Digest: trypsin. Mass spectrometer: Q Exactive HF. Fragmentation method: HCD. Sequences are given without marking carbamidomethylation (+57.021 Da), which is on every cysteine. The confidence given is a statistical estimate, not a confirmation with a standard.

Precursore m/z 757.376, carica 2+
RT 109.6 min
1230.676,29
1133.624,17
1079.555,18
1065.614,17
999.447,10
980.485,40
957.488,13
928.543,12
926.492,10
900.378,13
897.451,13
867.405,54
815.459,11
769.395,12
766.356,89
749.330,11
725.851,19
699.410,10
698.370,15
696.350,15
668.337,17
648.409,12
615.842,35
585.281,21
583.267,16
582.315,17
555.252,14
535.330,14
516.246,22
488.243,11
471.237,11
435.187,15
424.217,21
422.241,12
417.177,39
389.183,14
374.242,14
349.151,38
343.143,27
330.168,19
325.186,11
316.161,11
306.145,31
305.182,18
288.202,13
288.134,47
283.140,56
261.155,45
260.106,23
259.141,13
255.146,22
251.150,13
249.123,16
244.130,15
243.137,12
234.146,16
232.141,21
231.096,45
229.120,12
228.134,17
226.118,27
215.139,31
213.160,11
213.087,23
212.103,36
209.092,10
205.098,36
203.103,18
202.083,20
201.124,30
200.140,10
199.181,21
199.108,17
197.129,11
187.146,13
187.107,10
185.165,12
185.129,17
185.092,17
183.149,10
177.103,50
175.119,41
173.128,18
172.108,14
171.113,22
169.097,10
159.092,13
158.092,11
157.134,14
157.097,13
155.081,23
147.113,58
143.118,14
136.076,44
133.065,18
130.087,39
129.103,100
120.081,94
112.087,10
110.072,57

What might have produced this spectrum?
GFTEVITPNMYNK, 0.99

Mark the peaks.
129.103,y1-H2O
120.081,Imm-F
766.356,y6
147.113,y1
867.405,y7
177.103,a2
288.134,b3-H2O
261.155,y2
136.076,Imm-Y
980.485,y8
130.087,y1-NH3
417.177,b4-H2O
205.098,b2
306.145,b3
343.143,internal-PNM
516.246,b5-H2O
424.217,y3
330.168,internal-TEV
1079.555,y9
435.187,b4
244.130,y2-NH3
555.252,y4
749.330,y6-NH3

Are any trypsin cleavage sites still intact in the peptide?
No, none.

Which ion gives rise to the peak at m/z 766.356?
m/z 766.356 is y6: the last 6 residues (PNMYNK), charge 1+.

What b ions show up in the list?
b2, b3 and b4.

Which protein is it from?
Threonine--tRNA ligase, cytoplasmic (tars-1, P52709, Caenorhabditis elegans), residues 367 to 379.